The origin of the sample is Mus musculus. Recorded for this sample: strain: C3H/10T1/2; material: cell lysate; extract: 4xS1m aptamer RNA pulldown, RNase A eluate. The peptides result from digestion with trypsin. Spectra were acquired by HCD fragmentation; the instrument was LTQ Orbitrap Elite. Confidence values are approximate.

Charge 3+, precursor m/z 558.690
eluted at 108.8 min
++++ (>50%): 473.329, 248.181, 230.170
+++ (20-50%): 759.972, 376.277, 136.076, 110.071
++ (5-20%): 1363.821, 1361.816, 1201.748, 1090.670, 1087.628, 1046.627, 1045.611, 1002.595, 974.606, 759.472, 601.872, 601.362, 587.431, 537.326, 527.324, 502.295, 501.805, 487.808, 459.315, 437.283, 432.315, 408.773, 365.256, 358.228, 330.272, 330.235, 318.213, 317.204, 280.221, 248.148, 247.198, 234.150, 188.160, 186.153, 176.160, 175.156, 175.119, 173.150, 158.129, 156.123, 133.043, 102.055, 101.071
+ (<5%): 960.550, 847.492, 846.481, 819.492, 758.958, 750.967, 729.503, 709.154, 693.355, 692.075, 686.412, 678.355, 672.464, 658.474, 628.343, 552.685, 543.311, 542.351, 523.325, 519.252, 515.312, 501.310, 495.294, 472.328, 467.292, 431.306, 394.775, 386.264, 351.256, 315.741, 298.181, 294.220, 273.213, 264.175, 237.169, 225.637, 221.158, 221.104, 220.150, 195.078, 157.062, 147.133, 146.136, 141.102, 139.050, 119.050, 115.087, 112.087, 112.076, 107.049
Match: [TMT6plex]-K[TMT6plex]AGSATGAVPK[TMT6plex] [confident]
PTMs: a TMT 6/10/11-plex tag on the N-terminus, a TMT 6/10/11-plex tag on K1 and a TMT 6/10/11-plex tag on K11; Molecular formula: C66[13C]12H135N16[15N]3O20; Intensity explained: 27%; Protein match: Armadillo repeat-containing X-linked protein 2 (Armcx2, Q6A058); Location: 421-431
Annotated peaks: y1 = 376.277; y2 = 473.329; y2^2+ = 237.169; y10 = 1087.628; b1 = 587.431; b1^2+ = 294.220; b2 = 658.474; b5^2+ = 437.283; b6 = 974.606; b6^2+ = 487.808; parent-H2O^3+ = 552.685; whole tag = 230.170